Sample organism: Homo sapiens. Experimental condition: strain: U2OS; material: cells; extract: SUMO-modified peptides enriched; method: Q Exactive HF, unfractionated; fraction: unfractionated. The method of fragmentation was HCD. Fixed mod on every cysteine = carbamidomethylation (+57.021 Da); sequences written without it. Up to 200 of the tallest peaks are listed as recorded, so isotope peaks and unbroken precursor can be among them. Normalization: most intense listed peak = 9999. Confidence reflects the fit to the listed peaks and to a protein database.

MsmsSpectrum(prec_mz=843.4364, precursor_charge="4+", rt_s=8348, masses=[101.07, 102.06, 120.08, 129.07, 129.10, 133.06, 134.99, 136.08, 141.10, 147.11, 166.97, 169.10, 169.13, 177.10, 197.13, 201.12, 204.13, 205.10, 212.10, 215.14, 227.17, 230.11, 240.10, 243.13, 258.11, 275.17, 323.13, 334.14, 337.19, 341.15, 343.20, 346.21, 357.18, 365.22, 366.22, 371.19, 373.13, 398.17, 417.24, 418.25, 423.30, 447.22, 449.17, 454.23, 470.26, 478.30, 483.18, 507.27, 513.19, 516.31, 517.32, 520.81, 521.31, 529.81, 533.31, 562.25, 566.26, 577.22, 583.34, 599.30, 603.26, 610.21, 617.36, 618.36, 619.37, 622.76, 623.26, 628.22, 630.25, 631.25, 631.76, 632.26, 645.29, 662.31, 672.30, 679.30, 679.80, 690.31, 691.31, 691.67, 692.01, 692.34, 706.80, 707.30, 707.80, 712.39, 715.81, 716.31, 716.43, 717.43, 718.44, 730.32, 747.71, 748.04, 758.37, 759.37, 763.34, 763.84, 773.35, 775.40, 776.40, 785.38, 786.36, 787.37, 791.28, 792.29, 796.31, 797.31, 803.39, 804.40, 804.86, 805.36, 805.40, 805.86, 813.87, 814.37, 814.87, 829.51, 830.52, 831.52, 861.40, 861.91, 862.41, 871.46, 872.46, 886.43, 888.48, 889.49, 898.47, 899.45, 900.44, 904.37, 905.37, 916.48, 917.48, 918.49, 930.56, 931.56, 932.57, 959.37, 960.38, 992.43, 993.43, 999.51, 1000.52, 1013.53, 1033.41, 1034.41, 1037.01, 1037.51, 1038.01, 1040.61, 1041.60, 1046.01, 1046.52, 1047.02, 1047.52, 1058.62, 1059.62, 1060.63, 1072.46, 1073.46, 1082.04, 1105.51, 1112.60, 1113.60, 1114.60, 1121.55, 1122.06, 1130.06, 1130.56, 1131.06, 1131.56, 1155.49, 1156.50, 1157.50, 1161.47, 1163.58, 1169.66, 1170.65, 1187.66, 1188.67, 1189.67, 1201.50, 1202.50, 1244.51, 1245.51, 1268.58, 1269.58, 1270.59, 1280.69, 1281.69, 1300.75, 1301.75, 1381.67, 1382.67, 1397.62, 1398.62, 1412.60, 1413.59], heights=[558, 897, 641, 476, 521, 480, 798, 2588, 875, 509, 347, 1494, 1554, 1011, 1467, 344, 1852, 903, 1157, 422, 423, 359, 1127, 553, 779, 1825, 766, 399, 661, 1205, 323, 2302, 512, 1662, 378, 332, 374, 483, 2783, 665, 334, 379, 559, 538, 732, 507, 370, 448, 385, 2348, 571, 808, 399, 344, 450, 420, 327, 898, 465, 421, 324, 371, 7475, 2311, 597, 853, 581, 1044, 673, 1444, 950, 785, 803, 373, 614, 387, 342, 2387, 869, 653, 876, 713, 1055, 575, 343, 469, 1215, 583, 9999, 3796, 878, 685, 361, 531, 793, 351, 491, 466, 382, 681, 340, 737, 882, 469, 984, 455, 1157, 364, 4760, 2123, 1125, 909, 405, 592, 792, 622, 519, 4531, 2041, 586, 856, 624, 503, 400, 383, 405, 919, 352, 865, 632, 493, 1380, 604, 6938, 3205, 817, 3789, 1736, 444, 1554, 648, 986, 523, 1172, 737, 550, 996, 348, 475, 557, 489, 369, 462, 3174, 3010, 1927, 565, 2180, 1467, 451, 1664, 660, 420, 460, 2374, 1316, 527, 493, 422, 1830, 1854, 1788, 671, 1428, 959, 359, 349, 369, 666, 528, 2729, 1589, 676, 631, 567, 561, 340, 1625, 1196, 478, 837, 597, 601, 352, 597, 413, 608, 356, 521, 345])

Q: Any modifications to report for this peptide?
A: Negative.

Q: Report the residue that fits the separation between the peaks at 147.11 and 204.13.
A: A difference of 57.02 is observed; it matches glycine (G), residue mass 57.02.

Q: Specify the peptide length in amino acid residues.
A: Residues: 33.

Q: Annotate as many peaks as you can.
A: 101.07 -> immonium Q; 102.06 -> immonium E; 120.08 -> immonium F; 129.07 -> internal-AG; 129.10 -> y1-H2O; 136.08 -> immonium Y; 141.10 -> internal-PA-CO; 147.11 -> y1; 169.10 -> internal-PA; 169.13 -> internal-PV-CO; 177.10 -> a2; 197.13 -> internal-PV; 201.12 -> internal-VT; 204.13 -> y2; 205.10 -> b2; 212.10 -> internal-QT-H2O; 215.14 -> internal-TL; 227.17 -> internal-IL; 230.11 -> internal-QT; 240.10 -> internal-EQ-H2O; 243.13 -> internal-IE; 258.11 -> internal-EQ; 275.17 -> y3; 334.14 -> b3; 337.19 -> internal-PAPA; 343.20 -> internal-QTL; 346.21 -> y4; 357.18 -> internal-DQI; 365.22 -> internal-PVPA; 366.22 -> internal-PVPA M+1; 371.19 -> internal-IEQ; 373.13 -> internal-EDQ; 398.17 -> internal-PAGGD; 417.24 -> y5; 418.25 -> y5 M+1; 423.30 -> internal-LIPV; 449.17 -> b4; 470.26 -> internal-DQIL; 513.19 -> internal-PAGGDD; 516.31 -> y6; 517.32 -> y6 M+1; 520.81 -> y11-H2O++; 521.31 -> y11-H2O++ M+1; 529.81 -> y11++; 533.31 -> internal-PVPAPA; 577.22 -> b5; 617.36 -> y7; 618.36 -> y7 M+1; 619.37 -> y7 M+2; 662.31 -> a6; 672.30 -> b6-H2O; 690.31 -> b6; 691.31 -> b6 M+1; 716.43 -> y8; 717.43 -> y8 M+1; 718.44 -> y8 M+2; 775.40 -> a7; 776.40 -> a7 M+1; 785.38 -> b7-H2O; 786.36 -> b7-NH3; 787.37 -> b7-NH3 M+1; 803.39 -> b7; 804.40 -> b7 M+1; 805.40 -> b7 M+2; 829.51 -> y9; 830.52 -> y9 M+1; 831.52 -> y9 M+2; 888.48 -> a8; 889.49 -> a8 M+1; 898.47 -> b8-H2O; 899.45 -> b8-NH3; 916.48 -> b8; 917.48 -> b8 M+1; 918.49 -> b8 M+2; 930.56 -> y10; 931.56 -> y10 M+1; 932.57 -> y10 M+2; 1013.53 -> b9; 1037.01 -> y21-H2O++; 1037.51 -> y21-H2O++ M+1; 1038.01 -> y21-H2O++ M+2; 1040.61 -> y11-H2O; 1041.60 -> y11-NH3; 1046.01 -> y21++; 1046.52 -> y21++ M+1; 1047.02 -> y21++ M+2; 1047.52 -> y21++ M+3; 1058.62 -> y11; 1059.62 -> y11 M+1; 1060.63 -> y11 M+2; 1112.60 -> b10; 1113.60 -> b10 M+1; 1114.60 -> b10 M+2; 1121.55 -> y23-NH3++; 1122.06 -> y23-NH3++ M+1; 1130.06 -> y23++; 1130.56 -> y23++ M+1; 1131.06 -> y23++ M+2; 1131.56 -> y23++ M+3; 1169.66 -> y12-H2O; 1170.65 -> y12-H2O M+1; 1187.66 -> y12; 1188.67 -> y12 M+1; 1189.67 -> y12 M+2; 1280.69 -> b12; 1281.69 -> b12 M+1; 1300.75 -> y13; 1301.75 -> y13 M+1

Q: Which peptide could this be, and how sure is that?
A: GFEDQILIPVPAPAGGDDDYIEQTLVTVAAAGK (secure)